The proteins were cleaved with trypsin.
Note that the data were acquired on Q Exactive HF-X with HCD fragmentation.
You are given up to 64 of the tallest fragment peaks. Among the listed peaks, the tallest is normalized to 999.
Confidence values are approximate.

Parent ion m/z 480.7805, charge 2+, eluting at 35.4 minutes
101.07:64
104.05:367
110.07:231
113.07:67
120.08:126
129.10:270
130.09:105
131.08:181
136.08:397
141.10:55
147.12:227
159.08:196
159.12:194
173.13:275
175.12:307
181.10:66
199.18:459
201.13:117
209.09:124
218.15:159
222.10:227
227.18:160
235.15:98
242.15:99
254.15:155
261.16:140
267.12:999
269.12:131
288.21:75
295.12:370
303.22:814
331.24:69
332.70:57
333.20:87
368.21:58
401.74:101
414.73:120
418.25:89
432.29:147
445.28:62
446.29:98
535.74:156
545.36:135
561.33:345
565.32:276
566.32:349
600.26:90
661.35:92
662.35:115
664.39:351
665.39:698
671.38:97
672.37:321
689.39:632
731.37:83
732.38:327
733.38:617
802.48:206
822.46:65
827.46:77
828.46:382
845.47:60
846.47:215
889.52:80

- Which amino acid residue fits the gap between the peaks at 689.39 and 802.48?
  The gap comes to 113.09. The residue that fits is leucine or isoleucine (L/I), residue mass 113.08.

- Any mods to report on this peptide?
  No modification to report.

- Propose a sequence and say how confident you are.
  {"ASIQETLAK": 0.99}

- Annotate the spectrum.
  101.07 -> Imm-Q, 129.10 -> y1-H2O, 130.09 -> y1-NH3, 131.08 -> a2, 147.12 -> y1, 159.08 -> b2, 201.13 -> y2-NH3, 218.15 -> y2, 254.15 -> b3-H2O, 331.24 -> y3, 401.74 -> y7++, 432.29 -> y4, 561.33 -> y5, 671.38 -> y6-H2O, 672.37 -> y6-NH3, 689.39 -> y6, 802.48 -> y7, 889.52 -> y8

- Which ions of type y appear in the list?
  y1, y2, y3, y4, y5, y6, y7 and y8.

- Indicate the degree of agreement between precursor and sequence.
  We calculate m/z 480.7717, so the error is +18.4 ppm.

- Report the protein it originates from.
  HU family DNA-binding protein (hbs, A0A1D2JWY2, Brochothrix thermosphacta), residues 31 to 39.